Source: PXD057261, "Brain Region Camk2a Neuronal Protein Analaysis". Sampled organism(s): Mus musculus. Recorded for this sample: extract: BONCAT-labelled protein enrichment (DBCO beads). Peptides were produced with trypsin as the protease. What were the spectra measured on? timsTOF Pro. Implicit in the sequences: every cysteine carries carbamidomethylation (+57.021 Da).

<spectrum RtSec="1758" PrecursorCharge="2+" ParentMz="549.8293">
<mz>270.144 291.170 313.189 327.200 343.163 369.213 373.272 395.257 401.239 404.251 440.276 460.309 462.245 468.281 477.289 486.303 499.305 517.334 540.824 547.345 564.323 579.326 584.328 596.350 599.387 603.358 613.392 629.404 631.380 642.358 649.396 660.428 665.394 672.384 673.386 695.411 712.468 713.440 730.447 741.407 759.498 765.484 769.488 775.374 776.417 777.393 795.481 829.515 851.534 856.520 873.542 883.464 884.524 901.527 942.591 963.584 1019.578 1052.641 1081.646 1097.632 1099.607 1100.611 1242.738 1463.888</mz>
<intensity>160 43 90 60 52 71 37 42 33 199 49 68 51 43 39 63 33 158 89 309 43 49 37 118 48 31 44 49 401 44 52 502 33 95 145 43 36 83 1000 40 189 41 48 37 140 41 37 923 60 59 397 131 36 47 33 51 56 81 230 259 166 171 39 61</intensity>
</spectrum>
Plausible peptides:
1. (+27.99)-QIVVNLLGSK (fairly confident)
Calculated monoisotopic mass: 1097.6445 Da
Error: -0.4 ppm
Share of listed intensity explained: 42%
Bonds covered: 7 of 9
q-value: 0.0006
Protein's organism: Mus musculus
Observed mass: 1097.644 Da
Labelled peaks: 291.170 [y3], 404.251 [y4], 517.334 [y5], 631.380 [y6], 730.447 [y7], 829.515 [y8], 942.591 [y9], 270.144 [b2], 369.213 [b3], 468.281 [b4], 695.411 [b6], 564.323 [b5-H2O], 540.824 [prec-H2O++], 313.189 [internal VVN]